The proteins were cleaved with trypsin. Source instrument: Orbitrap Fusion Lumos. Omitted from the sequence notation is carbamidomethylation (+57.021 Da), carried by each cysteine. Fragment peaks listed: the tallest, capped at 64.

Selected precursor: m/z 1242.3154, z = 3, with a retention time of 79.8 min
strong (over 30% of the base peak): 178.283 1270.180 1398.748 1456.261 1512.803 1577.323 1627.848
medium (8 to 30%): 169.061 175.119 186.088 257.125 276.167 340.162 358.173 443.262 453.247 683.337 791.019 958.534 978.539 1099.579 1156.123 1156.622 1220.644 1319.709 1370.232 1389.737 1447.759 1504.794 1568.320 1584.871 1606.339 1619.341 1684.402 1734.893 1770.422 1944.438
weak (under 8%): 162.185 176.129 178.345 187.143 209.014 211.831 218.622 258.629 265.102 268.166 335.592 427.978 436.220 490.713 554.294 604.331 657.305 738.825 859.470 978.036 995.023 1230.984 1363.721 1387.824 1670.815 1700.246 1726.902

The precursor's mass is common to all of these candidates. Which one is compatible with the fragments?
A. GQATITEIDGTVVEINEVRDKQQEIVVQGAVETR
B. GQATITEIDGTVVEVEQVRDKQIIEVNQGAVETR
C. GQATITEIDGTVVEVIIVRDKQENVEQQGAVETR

A, namely GQATITEIDGTVVEINEVRDKQQEIVVQGAVETR. Match counts for b and y ions: 22 for A, 20 for B and 18 for C.

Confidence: 0.99
Peaks accounted for: 169.061 = b2-NH3; 175.119 = y1; 186.088 = b2; 257.125 = b3; 276.167 = y2; 340.162 = b4-H2O; 358.173 = b4; 453.247 = b5-H2O; 554.294 = b6-H2O; 683.337 = b7-H2O; 859.470 = y8; 958.534 = y9; 978.036 = y17²⁺; 978.539 = y17²⁺ iso1; 1099.579 = y19²⁺; 1156.123 = y20²⁺; 1156.622 = y20²⁺ iso1; 1220.644 = y21²⁺; 1270.180 = y22²⁺; 1319.709 = y23²⁺; 1370.232 = y24²⁺; 1389.737 = y25-H2O²⁺; 1398.748 = y25²⁺; 1447.759 = y26-NH3²⁺; 1456.261 = y26²⁺; 1512.803 = y27²⁺; 1568.320 = y28-H2O²⁺; 1577.323 = y28²⁺; 1584.871 = y14; 1619.341 = y29-NH3²⁺; 1627.848 = y29²⁺; 1684.402 = y30²⁺; 1770.422 = y32²⁺